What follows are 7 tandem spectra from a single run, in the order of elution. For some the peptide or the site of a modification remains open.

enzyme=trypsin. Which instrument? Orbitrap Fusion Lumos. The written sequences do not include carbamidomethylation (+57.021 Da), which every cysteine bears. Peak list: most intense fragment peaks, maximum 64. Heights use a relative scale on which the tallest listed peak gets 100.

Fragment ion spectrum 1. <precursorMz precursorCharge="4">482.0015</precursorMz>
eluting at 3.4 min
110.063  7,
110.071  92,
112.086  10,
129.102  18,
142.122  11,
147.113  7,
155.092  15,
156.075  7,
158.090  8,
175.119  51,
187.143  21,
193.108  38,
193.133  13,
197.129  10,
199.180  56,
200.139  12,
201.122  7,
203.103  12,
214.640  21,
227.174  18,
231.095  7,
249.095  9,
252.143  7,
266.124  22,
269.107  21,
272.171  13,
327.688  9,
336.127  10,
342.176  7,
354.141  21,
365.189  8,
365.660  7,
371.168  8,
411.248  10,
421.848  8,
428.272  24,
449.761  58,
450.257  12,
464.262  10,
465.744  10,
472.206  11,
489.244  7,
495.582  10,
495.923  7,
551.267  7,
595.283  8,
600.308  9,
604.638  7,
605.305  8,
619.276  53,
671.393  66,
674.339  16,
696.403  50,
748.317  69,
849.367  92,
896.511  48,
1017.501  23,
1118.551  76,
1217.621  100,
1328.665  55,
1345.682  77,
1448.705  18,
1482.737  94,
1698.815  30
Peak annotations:
y(1): 175.12
y(2): 272.17
y(3): 428.27
y(3)(2+): 214.64
y(5): 671.39
y(8)(2+): 465.74
y(9): 1017.50
y(10): 1118.55
y(11): 1217.62
y(12): 1345.68
y(13): 1482.74
y(15): 1698.82
y(16)(3+): 604.64
b(2): 227.17
y(1)-17: 158.09
y(3)-17: 411.25
y(5)-17(2+): 327.69
y(10)-17(2+): 551.27
y(11)-18(2+): 600.31
y(12)-17: 1328.67
a(2): 199.18
internal-LS: 201.12
internal-HQ: 266.12
internal-SEH-18: 336.13
internal-SEH: 354.14
immonium H: 110.07
immonium R-17: 112.09
Likeliest peptide: LLSEHQVTSSGDKDRPR
Conf.: near certain, 99%
Chemical formula: C79H133N27O29
Calculated monoisotopic mass: 1923.9763 Da
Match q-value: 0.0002
Order taken from the database: S3-E4, S10-D12, K13-D14
Likely interfering peptide: ITEFCHR (2+, m/z 481.73): y(3) 472.21, y(4) 619.28, y(5) 748.32, y(6) 849.37

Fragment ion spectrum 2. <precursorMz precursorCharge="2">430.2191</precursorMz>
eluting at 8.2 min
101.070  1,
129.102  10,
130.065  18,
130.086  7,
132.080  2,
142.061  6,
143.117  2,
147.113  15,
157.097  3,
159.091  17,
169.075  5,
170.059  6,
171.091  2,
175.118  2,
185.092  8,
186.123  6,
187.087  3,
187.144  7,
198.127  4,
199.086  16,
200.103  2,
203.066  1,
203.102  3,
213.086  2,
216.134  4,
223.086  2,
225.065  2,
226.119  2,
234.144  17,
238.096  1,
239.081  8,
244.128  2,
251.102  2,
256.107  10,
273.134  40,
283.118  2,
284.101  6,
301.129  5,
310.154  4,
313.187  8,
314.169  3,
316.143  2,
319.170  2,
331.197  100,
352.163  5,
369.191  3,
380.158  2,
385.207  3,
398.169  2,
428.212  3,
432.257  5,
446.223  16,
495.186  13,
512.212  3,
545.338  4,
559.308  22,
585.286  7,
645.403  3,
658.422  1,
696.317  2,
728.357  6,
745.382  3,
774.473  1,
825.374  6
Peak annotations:
y(1): 147.11
y(2): 234.14
y(3): 331.20
y(4): 446.22
y(5): 559.31
y(6): 745.38
b(2): 301.13
y(1)-18: 129.10
y(1)-17: 130.09
y(2)-18: 216.13
y(3)-18: 313.19
y(3)-17: 314.17
y(4)-18: 428.21
y(6)-17: 728.36
b(2)-18: 283.12
b(2)-17: 284.10
b(4)-17: 512.21
a(2): 273.13
internal-PS-28: 157.10
internal-PS: 185.09
internal-DP: 213.09
immonium W: 159.09
Likeliest peptide: NWLDPSK
Conf.: near certain, 99%
Chemical formula: C39H58N10O12
Calculated monoisotopic mass: 858.4236 Da
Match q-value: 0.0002
Order taken from the database: none

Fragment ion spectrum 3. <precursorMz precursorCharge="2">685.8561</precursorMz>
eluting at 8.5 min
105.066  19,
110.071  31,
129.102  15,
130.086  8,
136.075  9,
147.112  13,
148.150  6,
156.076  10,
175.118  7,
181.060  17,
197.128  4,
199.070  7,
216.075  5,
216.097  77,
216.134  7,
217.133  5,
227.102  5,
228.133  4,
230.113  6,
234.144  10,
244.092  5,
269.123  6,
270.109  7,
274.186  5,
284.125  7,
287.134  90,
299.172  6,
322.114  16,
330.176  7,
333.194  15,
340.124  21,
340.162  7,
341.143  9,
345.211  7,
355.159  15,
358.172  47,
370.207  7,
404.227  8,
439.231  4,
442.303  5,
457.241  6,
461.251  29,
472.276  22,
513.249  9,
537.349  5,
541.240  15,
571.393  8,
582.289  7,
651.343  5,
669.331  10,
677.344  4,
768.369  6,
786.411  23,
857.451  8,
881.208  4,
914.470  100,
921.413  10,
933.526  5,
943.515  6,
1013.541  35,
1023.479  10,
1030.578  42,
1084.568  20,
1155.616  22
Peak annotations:
y(1): 147.11
y(2): 333.19
y(3): 404.23
y(4): 461.25
y(7): 786.41
y(8): 857.45
y(9): 914.47
y(10): 1013.54
y(11): 1084.57
y(12): 1155.62
b(2): 216.10
b(3): 287.13
b(4): 358.17
b(5): 457.24
y(1)-18: 129.10
y(1)-17: 130.09
y(6)-18: 669.33
b(2)-17: 199.07
b(3)-18: 269.12
b(3)-17: 270.11
b(4)-18: 340.16
b(4)-17: 341.14
b(5)-18: 439.23
a(4): 330.18
precursor-17(2+): 677.34
internal-VP: 197.13
internal-PE: 227.10
internal-AVG: 228.13
internal-PEG: 284.13
internal-AAVG: 299.17
internal-PEGA: 355.16
internal-QAAV: 370.21
internal-PEGAW: 541.24
Likeliest peptide: SQAAVGAVPEGAWK
Conf.: near certain, 99%
Chemical formula: C61H95N17O19
Calculated monoisotopic mass: 1369.6990 Da
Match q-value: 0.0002
Order taken from the database: S1-Q2, V8-E10

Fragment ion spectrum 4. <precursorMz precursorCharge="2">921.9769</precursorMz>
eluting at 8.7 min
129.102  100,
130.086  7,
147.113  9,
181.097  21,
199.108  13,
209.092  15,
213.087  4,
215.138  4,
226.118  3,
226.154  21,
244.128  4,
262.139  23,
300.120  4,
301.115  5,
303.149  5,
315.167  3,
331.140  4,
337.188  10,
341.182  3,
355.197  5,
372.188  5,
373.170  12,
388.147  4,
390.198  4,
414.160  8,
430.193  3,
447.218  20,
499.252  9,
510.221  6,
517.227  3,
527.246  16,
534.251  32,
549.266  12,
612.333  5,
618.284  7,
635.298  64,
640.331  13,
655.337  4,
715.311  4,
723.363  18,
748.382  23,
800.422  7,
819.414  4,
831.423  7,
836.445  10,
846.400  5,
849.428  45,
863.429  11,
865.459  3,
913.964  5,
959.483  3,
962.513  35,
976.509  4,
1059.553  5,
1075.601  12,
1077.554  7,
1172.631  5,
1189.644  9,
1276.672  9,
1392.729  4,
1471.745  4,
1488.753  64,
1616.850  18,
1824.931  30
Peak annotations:
y(1): 147.11
y(2): 262.14
y(3): 390.20
y(4): 447.22
y(5): 534.25
y(6): 635.30
y(7): 748.38
y(8): 849.43
y(9): 962.51
y(10): 1075.60
y(11): 1189.64
y(12): 1276.67
y(14): 1488.75
y(15): 1616.85
b(3): 355.20
y(1)-18: 129.10
y(1)-17: 130.09
y(2)-18: 244.13
y(3)-18: 372.19
y(3)-17: 373.17
y(4)-17: 430.19
y(5)-17: 517.23
y(8)-18: 831.42
b(2)-18: 209.09
b(3)-18: 337.19
b(5)-18: 549.27
b(8)-18: 863.43
b(9)-18: 976.51
b(10)-18: 1077.55
a(2): 199.11
internal-PD: 213.09
internal-LT: 215.14
internal-PK: 226.15
internal-PDS: 300.12
internal-GQD: 301.12
internal-SNL: 315.17
internal-KPD: 341.18
internal-SGQD: 388.15
internal-PDSN: 414.16
internal-PDSNL: 527.25
internal-PDSNLL: 640.33
Likeliest peptide: EPKPDSNLLTITSGQDK
Conf.: near certain, 99%
Chemical formula: C78H131N21O30
Calculated monoisotopic mass: 1841.9371 Da
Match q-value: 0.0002
Order taken from the database: E1-P2, P4-D5

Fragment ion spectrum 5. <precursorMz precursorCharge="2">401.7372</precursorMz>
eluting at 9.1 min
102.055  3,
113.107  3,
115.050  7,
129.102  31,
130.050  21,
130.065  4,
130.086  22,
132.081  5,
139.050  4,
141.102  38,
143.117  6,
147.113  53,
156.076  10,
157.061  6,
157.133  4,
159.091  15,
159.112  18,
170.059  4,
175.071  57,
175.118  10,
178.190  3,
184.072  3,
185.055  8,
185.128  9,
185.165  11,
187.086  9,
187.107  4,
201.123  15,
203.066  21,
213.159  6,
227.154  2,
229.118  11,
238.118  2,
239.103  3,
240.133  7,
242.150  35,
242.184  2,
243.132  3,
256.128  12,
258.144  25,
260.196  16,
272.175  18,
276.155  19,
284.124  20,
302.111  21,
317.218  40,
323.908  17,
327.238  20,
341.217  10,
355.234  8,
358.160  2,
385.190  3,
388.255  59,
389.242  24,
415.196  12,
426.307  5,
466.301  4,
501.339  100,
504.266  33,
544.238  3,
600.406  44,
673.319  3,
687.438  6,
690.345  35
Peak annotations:
y(1): 147.11
y(2): 260.20
y(3): 317.22
y(4): 388.26
y(5): 501.34
y(6): 600.41
y(7): 687.44
b(2): 203.07
y(1)-18: 129.10
y(1)-17: 130.09
y(2)-18: 242.18
b(2)-18: 185.06
b(3)-18: 284.12
a(2): 175.07
internal-LA-28: 157.13
internal-SV-28: 159.11
internal-LA: 185.13
internal-VL-28: 185.17
internal-SV: 187.11
internal-VL: 213.16
internal-LAG: 242.15
internal-VLAG: 341.22
internal-LAGL: 355.23
Likeliest peptide: DSVLAGLK
Conf.: near certain, 99%
Chemical formula: C35H63N9O12
Calculated monoisotopic mass: 801.4596 Da
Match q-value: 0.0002
Order taken from the database: none

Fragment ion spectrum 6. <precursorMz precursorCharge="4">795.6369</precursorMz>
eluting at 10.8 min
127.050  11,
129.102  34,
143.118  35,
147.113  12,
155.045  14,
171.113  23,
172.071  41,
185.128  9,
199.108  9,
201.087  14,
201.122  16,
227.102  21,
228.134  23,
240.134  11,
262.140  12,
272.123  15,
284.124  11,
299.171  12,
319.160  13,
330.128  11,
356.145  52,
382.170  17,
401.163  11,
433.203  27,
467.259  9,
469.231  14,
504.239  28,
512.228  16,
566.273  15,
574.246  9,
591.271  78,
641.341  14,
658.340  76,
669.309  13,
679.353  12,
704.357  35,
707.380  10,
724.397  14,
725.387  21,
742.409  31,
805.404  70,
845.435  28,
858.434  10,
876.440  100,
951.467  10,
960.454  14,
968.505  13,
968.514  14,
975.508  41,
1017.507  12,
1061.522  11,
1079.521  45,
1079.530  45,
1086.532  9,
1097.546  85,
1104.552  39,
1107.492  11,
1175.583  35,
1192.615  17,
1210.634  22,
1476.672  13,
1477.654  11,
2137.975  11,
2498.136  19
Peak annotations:
y(1): 147.11
y(2): 262.14
y(6): 658.34
y(9): 1017.51
y(13): 1476.67
y(22): 2498.14
b(2): 172.07
y(1)-18: 129.10
y(19)-17: 2137.98
b(2)-17: 155.05
b(5)-17: 382.17
b(19)-17(2+): 951.47
Likeliest peptide: GNLGGIAVDDISINNHISQEDCAKPADLDK
Conf.: toss-up, 60%

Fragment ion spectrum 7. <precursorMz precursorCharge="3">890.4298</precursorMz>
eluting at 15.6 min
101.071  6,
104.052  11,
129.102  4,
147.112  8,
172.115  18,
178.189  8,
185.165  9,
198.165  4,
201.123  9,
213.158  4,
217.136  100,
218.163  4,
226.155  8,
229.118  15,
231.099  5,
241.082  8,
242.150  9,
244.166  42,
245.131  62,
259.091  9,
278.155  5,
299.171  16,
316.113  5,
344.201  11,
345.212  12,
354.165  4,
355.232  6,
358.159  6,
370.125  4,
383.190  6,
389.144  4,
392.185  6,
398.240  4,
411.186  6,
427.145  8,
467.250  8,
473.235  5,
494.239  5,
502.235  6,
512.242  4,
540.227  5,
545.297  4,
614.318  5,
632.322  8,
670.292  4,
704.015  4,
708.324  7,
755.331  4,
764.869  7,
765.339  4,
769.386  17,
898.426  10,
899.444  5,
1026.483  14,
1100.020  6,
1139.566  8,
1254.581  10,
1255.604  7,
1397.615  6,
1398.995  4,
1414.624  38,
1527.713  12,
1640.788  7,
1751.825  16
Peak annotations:
y(1): 147.11
y(2): 244.17
y(3): 345.21
y(5): 545.30
y(6): 632.32
y(7): 769.39
y(8): 898.43
y(9): 1026.48
y(10): 1139.57
y(11): 1254.58
y(12): 1414.62
y(13): 1527.71
y(14): 1640.79
b(2): 245.13
b(3): 344.20
b(4): 473.24
y(1)-18: 129.10
y(2)-18: 226.16
y(4)-18: 398.24
y(6)-18: 614.32
y(12)-17: 1397.62
y(15)-17: 1751.83
a(2): 217.14
internal-LV-28: 185.17
internal-VE-28: 201.12
internal-LV: 213.16
internal-VE: 229.12
internal-EE-28: 231.10
internal-EE-18: 241.08
internal-LQ: 242.15
internal-EE: 259.09
internal-GLQ: 299.17
internal-EEG: 316.11
internal-LQL: 355.23
internal-VEE: 358.16
internal-LLCD: 502.24
immonium Q: 101.07
immonium M: 104.05
Likeliest peptide: MLVEEEGLQLLCDIQEHSEATPK
Conf.: near certain, 99%
Chemical formula: C113H185N29O41S2
Calculated monoisotopic mass: 2668.2724 Da
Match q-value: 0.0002
Order taken from the database: M1-L2, E5-Q9, E19-A20